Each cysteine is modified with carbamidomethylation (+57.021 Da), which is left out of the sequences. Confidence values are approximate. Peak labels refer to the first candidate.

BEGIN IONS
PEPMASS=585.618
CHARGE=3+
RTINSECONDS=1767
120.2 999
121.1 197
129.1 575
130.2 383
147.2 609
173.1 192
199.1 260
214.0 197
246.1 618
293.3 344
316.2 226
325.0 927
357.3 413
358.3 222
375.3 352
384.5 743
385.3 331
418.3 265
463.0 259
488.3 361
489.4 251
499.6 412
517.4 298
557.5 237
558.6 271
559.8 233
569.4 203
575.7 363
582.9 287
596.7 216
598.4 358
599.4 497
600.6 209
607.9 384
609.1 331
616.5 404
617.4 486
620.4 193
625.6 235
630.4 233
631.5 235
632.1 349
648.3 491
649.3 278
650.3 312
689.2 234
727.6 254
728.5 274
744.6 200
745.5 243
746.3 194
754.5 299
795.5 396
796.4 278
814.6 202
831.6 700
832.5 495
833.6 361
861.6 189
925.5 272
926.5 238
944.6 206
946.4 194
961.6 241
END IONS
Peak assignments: 147.2 is y1 +K; 246.1 is y2 +V; 375.3 is y3 +E; 488.3 is y4 +L; 616.5 is y5 +Q; 744.6 is y6 +Q; 831.6 is y7 +S; 648.3 is b5; 325.0 is b5++; 795.5 is b6 +F; 463.0 is b7++ +E; 129.1 is y1-H2O; 630.4 is b5-H2O; 120.2 is imm. F
First choice: TM(ox)RQDFESQQLEVK
Confidence in the match: confident
Molecular formula: C73H119N21O27S | Monoisotopic mass: 1753.8305 Da | From protein: Uncharacterized protein (TGME49_258090, S8GBZ2) | Position in protein: 616-629 | Taxon: Toxoplasma gondii

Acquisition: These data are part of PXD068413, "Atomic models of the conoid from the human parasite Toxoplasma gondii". Organism of origin: Toxoplasma gondii. Enzyme used for proteolysis: trypsin. Which instrument? Orbitrap Eclipse. Fragments were measured at unit resolution, so match them within 0.5 m/z.